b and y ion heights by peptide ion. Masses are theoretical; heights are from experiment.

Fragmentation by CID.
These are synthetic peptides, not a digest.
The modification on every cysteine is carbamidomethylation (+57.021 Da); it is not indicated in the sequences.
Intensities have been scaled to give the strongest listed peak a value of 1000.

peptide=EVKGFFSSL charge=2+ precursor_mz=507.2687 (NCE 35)
219.1339 : 780 "y2"; 229.1183 : 104 "b2"; 281.1552 : 25 "b5++"; 306.1660 : 1000 "y3"
354.6894 : 4 "b6++"; 357.2133 : 36 "b3"; 393.2133 : 19 "y7++"; 441.7214 : 219 "b8++"
442.7475 : 22 "y8++"; 453.2344 : 605 "y4"; 561.3031 : 114 "b5"; 600.3028 : 38 "y5"
657.3243 : 168 "y6"; 708.3715 : 203 "b6"; 785.4192 : 446 "y7"; 795.4036 : 158 "b7"
882.4356 : 191 "b8"; 884.4876 : 6 "y8"

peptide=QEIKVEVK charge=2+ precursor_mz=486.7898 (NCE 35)
147.1128 : 63 "y1"; 246.1812 : 1000 "y2"; 250.1474 : 1 "b4++"; 258.1085 : 98 "b2"
301.6972 : 12 "y5++"; 358.2393 : 122 "y6++"; 364.2029 : 4 "b6++"; 371.1925 : 97 "b3"
375.2238 : 78 "y3"; 413.7371 : 58 "b7++"; 422.7606 : 39 "y7++"; 474.2922 : 94 "y4"
499.2875 : 7 "b4"; 598.3559 : 22 "b5"; 602.3872 : 345 "y5"; 715.4713 : 316 "y6"
727.3985 : 749 "b6"; 826.4669 : 111 "b7"; 844.5139 : 45 "y7"

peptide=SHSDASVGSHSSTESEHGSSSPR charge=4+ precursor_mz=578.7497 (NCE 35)
175.1190 : 2 "y1"; 180.1055 : 4 "y3++"; 214.0822 : 1 "b4++"; 225.0982 : 171 "b2"
243.1209 : 1 "y7+++"; 267.1375 : 2 "y5++"; 272.1717 : 9 "y2"; 286.1351 : 1 "y8+++"
293.1168 : 1 "b6++"; 312.1302 : 14 "b3"; 315.1458 : 2 "y9+++"; 342.6510 : 1 "b7++"
358.1600 : 1 "y10+++"; 359.2037 : 17 "y3"; 364.1777 : 105 "y7++"; 371.1617 : 3 "b8++"
391.8425 : 4 "y11+++"; 414.1778 : 4 "b13+++"; 414.6778 : 4 "b9++"; 420.8532 : 2 "y12+++"
427.1572 : 13 "b4"; 428.6990 : 9 "y8++"; 446.2358 : 27 "y4"; 457.1920 : 1 "b14+++"
472.2150 : 78 "y9++"; 483.2072 : 45 "b10++"; 495.5502 : 107 "y14+++"; 498.1943 : 13 "b5"
524.5609 : 51 "y15+++"; 526.7232 : 33 "b11++"; 529.2169 : 8 "b16+++"; 533.2678 : 59 "y5"
536.7363 : 15 "y10++"; 543.5681 : 65 "y16+++"; 570.2393 : 761 "b12++"; 585.2263 : 10 "b6"
587.2602 : 18 "y11++"; 590.2892 : 178 "y6"; 593.9103 : 31 "b18+++"; 605.6015 : 34 "y18+++"
622.9210 : 55 "b19+++"; 629.2805 : 139 "y19+++"; 630.7762 : 106 "y12++"; 651.9317 : 18 "b20+++"
667.6229 : 332 "y20+++"; 674.2922 : 288 "y13++"; 680.9424 : 16 "b21+++"; 684.2947 : 40 "b7"
685.2844 : 74 "b14++"; 696.6335 : 1000 "y21+++"; 713.2933 : 12 "b22+++"; 727.3482 : 36 "y7"
728.8004 : 16 "b15++"; 741.3162 : 39 "b8"; 742.8217 : 90 "y14++"; 786.3376 : 36 "y15++"
793.3217 : 87 "b16++"; 814.8484 : 154 "y16++"; 828.3483 : 33 "b9"; 856.3907 : 4 "y8"
864.3826 : 15 "y17++"; 890.3619 : 3 "b18++"; 907.8986 : 17 "y18++"; 933.8779 : 2 "b19++"
943.4172 : 17 "y19++"; 943.4228 : 17 "y9"; 965.4072 : 2 "b10"; 977.3939 : 1 "b20++"
1044.4467 : 1 "y21++"; 1052.4392 : 1 "b11"; 1072.4653 : 1 "y10"; 1139.4712 : 1 "b12"
1173.5131 : 1 "y11"; 1260.5450 : 2 "y12"; 1347.5771 : 1 "y13"; 1369.5615 : 1 "b14"

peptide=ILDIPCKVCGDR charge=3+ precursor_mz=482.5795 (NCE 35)
145.5766 : 1 "y2++"; 175.1190 : 1 "y1"; 303.6368 : 7 "y5++"; 342.2024 : 26 "b3"
347.1674 : 71 "y3"; 447.6996 : 109 "y7++"; 455.2864 : 817 "b4"; 470.2702 : 102 "b8++"
507.1980 : 229 "y4"; 550.2856 : 20 "b9++"; 578.7963 : 7 "b10++"; 636.3098 : 45 "b11++"
666.8235 : 1000 "y11++"; 712.3698 : 13 "b6"; 734.3614 : 43 "y6"; 840.4648 : 24 "b7"
894.3920 : 10 "y7"; 939.5332 : 14 "b8"; 991.4448 : 30 "y8"

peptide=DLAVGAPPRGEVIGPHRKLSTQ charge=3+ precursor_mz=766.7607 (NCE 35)
229.1183 : 32 "b2"; 248.1241 : 5 "y2"; 288.6712 : 1 "y5++"; 300.1554 : 79 "b3"
335.1561 : 5 "y3"; 399.2238 : 16 "b4"; 435.2512 : 3 "y7++"; 439.2481 : 7 "b9++"
448.2402 : 6 "y4"; 456.2453 : 12 "b5"; 483.7776 : 20 "y8++"; 512.2883 : 34 "y9++"
527.2824 : 14 "b6"; 532.2802 : 3 "b11++"; 568.8304 : 13 "y10++"; 576.3351 : 11 "y5"
581.8144 : 6 "b12++"; 618.3646 : 54 "y11++"; 624.3351 : 10 "b7"; 638.3564 : 12 "b13++"
682.8859 : 7 "y12++"; 711.3966 : 7 "y13++"; 715.3936 : 14 "b15++"; 732.4363 : 23 "y6"
783.9230 : 10 "b16++"; 789.4471 : 14 "y14++"; 837.9736 : 9 "y15++"; 861.9736 : 21 "b17++"
869.4952 : 43 "y7"; 877.4890 : 109 "b9"; 886.4999 : 418 "y16++"; 922.0185 : 125 "y17++"
926.0210 : 38 "b18++"; 934.5105 : 22 "b10"; 950.5292 : 1000 "y18++"; 966.5479 : 33 "y8"
982.5630 : 89 "b19++"; 1000.0634 : 356 "y19++"; 1023.5694 : 40 "y9"; 1026.0791 : 16 "b20++"
1035.5820 : 240 "y20++"; 1063.5531 : 40 "b11"; 1076.6029 : 62 "b21++"; 1136.6534 : 10 "y10"
1162.6215 : 20 "b12"; 1235.7219 : 5 "y11"; 1275.7056 : 17 "b13"; 1332.7271 : 12 "b14"
1364.7645 : 1 "y12"; 1421.7859 : 3 "y13"; 1429.7798 : 1 "b15"; 1566.8387 : 1 "b16"
1577.8871 : 1 "y14"; 1722.9398 : 1 "b17"

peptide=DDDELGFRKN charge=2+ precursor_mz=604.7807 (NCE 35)
311.1770 : 20 "y5++"; 417.2568 : 77 "y3"; 474.7065 : 37 "b8++"; 475.1307 : 213 "b4"
489.7538 : 1000 "y8++"; 547.2673 : 394 "y9++"; 564.3253 : 105 "y4"; 588.2148 : 92 "b5"
621.3467 : 609 "y5"; 645.2362 : 31 "b6"; 734.4308 : 337 "y6"; 792.3046 : 31 "b7"
863.4734 : 58 "y7"; 948.4058 : 101 "b8"; 978.5003 : 24 "y8"; 1076.5007 : 73 "b9"
1093.5272 : 1 "y9"

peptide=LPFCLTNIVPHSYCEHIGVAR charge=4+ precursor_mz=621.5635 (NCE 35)
175.1190 : 1 "y1"; 211.1441 : 6 "b2"; 218.1345 : 3 "y6+++"; 246.1561 : 9 "y2"
258.1686 : 4 "y5++"; 261.1487 : 5 "y7+++"; 314.4922 : 3 "y8+++"; 326.6981 : 10 "y6++"
345.2245 : 5 "y3"; 358.2125 : 11 "b3"; 391.2194 : 3 "y7++"; 402.2459 : 72 "y4"
443.5437 : 41 "y11+++"; 471.2347 : 9 "y8++"; 508.9174 : 37 "y13+++"; 515.3300 : 58 "y5"
518.2432 : 16 "b4"; 546.6121 : 11 "y14+++"; 584.6264 : 25 "y15+++"; 596.2824 : 72 "y10++"
631.3272 : 9 "b5"; 646.8446 : 12 "b11++"; 652.3889 : 20 "y6"; 656.0036 : 42 "y17+++"
664.8118 : 69 "y11++"; 690.3607 : 14 "b12++"; 694.6694 : 30 "b17+++"; 709.3472 : 55 "y18+++"
713.3383 : 1000 "y12++"; 713.6765 : 1000 "b18+++"; 732.3749 : 22 "b6"; 746.6993 : 13 "b19+++"
758.3700 : 65 "y19+++"; 762.8724 : 56 "y13++"; 770.3784 : 5 "b20+++"; 771.8923 : 13 "b13++"
781.4315 : 13 "y7"; 790.7209 : 22 "y20+++"; 819.4145 : 14 "y14++"; 846.4178 : 137 "b7"
851.9077 : 6 "b14++"; 876.4359 : 19 "y15++"; 941.4622 : 14 "y8"; 959.5019 : 144 "b8"
984.9584 : 16 "b16++"; 1041.5004 : 12 "b17++"; 1058.5703 : 44 "b9"; 1063.5171 : 3 "y18++"
1070.0111 : 5 "b18++"; 1104.5255 : 9 "y9"; 1137.0514 : 1 "y19++"; 1155.0640 : 1 "b20++"
1185.5778 : 2 "y20++"; 1191.5575 : 28 "y10"; 1328.6165 : 1 "y11"; 1425.6692 : 2 "y12"

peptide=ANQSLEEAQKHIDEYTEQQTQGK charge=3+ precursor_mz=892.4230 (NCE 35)
281.1532 : 5 "y5++"; 314.1459 : 63 "b3"; 332.1928 : 44 "y3"; 345.1825 : 19 "y6++"
401.1779 : 81 "b4"; 409.7038 : 15 "y7++"; 433.2405 : 128 "y4"; 460.2276 : 24 "y8++"
514.2620 : 71 "b5"; 541.7593 : 29 "y9++"; 550.2725 : 10 "b10++"; 561.2991 : 133 "y5"
606.2806 : 58 "y10++"; 618.8020 : 118 "b11++"; 643.3046 : 111 "b6"; 675.3441 : 464 "b12++"
689.3577 : 268 "y6"; 720.3361 : 55 "y12++"; 732.8575 : 654 "b13++"; 772.3472 : 118 "b7"
788.8655 : 313 "y13++"; 797.3788 : 429 "b14++"; 818.4003 : 479 "y7"; 843.3843 : 110 "b8"
852.9130 : 190 "y14++"; 878.9105 : 302 "b15++"; 916.9423 : 43 "y15++"; 919.4479 : 431 "y8"
929.4343 : 182 "b16++"; 952.4609 : 344 "y16++"; 971.4429 : 55 "b9"; 993.9556 : 346 "b17++"
1016.9822 : 517 "y17++"; 1057.9849 : 247 "b18++"; 1081.5034 : 868 "y18++"; 1082.5112 : 611 "y9"
1099.5378 : 72 "b10"; 1122.0142 : 199 "b19++"; 1138.0455 : 562 "y19++"; 1172.5381 : 375 "b20++"
1181.5615 : 1000 "y20++"; 1211.5538 : 347 "y10"; 1236.5673 : 382 "b21++"; 1236.5967 : 382 "b11"
1245.5908 : 78 "y21++"; 1265.0780 : 102 "b22++"; 1302.6123 : 9 "y22++"; 1326.5808 : 683 "y11"
1349.6808 : 13 "b12"; 1439.6649 : 176 "y12"; 1464.7078 : 17 "b13"; 1576.7238 : 64 "y13"
1593.7504 : 5 "b14"; 1704.8187 : 3 "y14"; 1756.8137 : 14 "b15"; 1832.8773 : 3 "y15"
1857.8613 : 6 "b16"

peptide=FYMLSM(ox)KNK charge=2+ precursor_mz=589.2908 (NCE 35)
261.1557 : 125 "y2"; 311.1390 : 649 "b2"; 312.1627 : 102 "y5++"; 368.7047 : 21 "y6++"
389.2507 : 64 "y3"; 434.2250 : 391 "y7++"; 442.1795 : 347 "b3"; 459.2166 : 27 "b7++"
515.7567 : 429 "y8++"; 516.2381 : 429 "b8++"; 536.2861 : 150 "y4"; 555.2635 : 98 "b4"
623.3181 : 616 "y5"; 642.2956 : 33 "b5"; 736.4022 : 670 "y6"; 789.3310 : 56 "b6"
867.4427 : 1000 "y7"; 917.4260 : 94 "b7"; 1030.5060 : 67 "y8"; 1031.4689 : 152 "b8"

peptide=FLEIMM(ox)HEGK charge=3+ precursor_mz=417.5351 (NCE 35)
147.1128 : 3 "y1"; 204.1343 : 20 "y2"; 235.6215 : 1 "y4++"; 261.1598 : 162 "b2"
309.1392 : 1 "y5++"; 333.1768 : 9 "y3"; 374.6595 : 28 "y6++"; 390.2024 : 27 "b3"
431.2015 : 102 "y7++"; 459.7142 : 4 "b7++"; 470.2358 : 10 "y4"; 495.7228 : 1000 "y8++"
503.2864 : 7 "b4"; 524.2355 : 25 "b8++"; 552.2648 : 218 "y9++"; 552.7463 : 218 "b9++"
617.2712 : 2 "y5"; 634.3269 : 1 "b5"; 748.3116 : 12 "y6"; 781.3623 : 1 "b6"
861.3958 : 1 "y7"; 918.4212 : 1 "b7"

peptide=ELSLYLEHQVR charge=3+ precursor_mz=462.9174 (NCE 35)
175.1190 : 1 "y1"; 243.1339 : 7 "b2"; 270.1561 : 15 "y4++"; 274.1874 : 1 "y2"
330.1660 : 1 "b3"; 334.6774 : 78 "y5++"; 391.2194 : 354 "y6++"; 402.2459 : 4 "y3"
443.2500 : 2 "b4"; 472.7511 : 1000 "y7++"; 493.2531 : 1 "b8++"; 529.2931 : 121 "y8++"
539.3049 : 5 "y4"; 557.2824 : 1 "b9++"; 572.8091 : 279 "y9++"; 606.3134 : 1 "b5"
629.3511 : 2 "y10++"; 668.3475 : 7 "y5"; 719.3974 : 1 "b6"; 781.4315 : 1 "y6"